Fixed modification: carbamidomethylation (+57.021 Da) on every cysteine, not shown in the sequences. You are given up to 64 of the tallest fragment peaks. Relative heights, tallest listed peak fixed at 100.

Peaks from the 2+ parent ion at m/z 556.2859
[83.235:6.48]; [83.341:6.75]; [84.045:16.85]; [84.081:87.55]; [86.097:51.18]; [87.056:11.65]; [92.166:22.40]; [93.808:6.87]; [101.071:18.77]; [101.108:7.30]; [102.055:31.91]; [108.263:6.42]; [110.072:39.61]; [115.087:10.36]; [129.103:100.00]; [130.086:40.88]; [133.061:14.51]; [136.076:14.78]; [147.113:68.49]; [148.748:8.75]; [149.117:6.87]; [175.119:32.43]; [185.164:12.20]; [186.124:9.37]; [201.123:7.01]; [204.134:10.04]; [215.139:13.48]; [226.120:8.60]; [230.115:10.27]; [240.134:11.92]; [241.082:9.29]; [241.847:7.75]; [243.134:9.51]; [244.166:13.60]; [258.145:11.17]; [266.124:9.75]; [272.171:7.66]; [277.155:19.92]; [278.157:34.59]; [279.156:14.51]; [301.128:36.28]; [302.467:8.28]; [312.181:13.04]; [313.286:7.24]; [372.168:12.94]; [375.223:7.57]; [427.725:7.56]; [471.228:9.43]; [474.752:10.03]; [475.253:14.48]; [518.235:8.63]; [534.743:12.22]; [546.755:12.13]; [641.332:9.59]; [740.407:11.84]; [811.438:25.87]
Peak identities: 175.12 is y1 | 312.18 is y2 | 641.33 is y5 | 740.41 is y6 | 811.44 is y7 | 474.75 is y8^2 | 301.13 is b2 | 372.17 is b3 | 471.23 is b4 | 84.05 is imm. E-18 | 86.10 is imm. L/I | 102.06 is imm. E | 110.07 is imm. H | 136.08 is imm. Y
Peptide: YHAVISEHR (0.99)
Molecular formula: C49H74N16O14 | Error: +0.2 ppm | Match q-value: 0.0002 | Protein's organism: Mus musculus | Order not fixed by the main ion series: I5-E7

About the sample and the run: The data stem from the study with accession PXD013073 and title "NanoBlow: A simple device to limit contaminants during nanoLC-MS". The analysed material came from Mus musculus. The sample: material: brain tryptic digest; dose: 100 ng peptide injected. The peptides come from proteins digested with trypsin. For these measurements the instrument was Q Exactive and fragmentation was done by HCD.